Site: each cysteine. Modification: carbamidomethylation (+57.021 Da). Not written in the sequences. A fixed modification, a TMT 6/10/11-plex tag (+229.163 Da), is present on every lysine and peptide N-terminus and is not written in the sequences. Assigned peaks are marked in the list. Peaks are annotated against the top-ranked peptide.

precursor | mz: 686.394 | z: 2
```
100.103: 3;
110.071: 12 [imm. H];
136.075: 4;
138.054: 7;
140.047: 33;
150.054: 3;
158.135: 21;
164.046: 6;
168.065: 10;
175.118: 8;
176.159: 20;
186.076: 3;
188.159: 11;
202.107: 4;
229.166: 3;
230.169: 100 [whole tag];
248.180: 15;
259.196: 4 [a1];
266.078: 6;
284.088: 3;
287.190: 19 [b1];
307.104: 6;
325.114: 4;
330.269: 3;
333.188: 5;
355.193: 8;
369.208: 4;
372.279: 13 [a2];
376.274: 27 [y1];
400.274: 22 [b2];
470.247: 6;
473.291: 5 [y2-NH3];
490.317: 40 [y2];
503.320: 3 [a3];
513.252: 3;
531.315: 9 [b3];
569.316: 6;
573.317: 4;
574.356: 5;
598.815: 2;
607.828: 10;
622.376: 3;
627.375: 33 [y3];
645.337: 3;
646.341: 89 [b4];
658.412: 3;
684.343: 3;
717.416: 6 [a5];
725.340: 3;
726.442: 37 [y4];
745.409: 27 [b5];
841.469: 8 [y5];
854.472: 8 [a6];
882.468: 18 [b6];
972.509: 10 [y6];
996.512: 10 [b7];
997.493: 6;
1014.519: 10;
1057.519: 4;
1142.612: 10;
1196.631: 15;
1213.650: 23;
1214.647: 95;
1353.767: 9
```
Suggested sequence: GLMDVHNK [firm]
Mods: only the fixed ones
Matched intensity: 55%
Bonds covered: 7 of 7
Taxon: Nematostella vectensis
Measured neutral mass: 1370.773 Da

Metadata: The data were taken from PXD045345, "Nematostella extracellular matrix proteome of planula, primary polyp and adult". Species sampled: Nematostella vectensis. Recorded for this sample: material: decellularized mesoglea (extracellular matrix). The digestion used trypsin. MS/MS acquired on Q Exactive.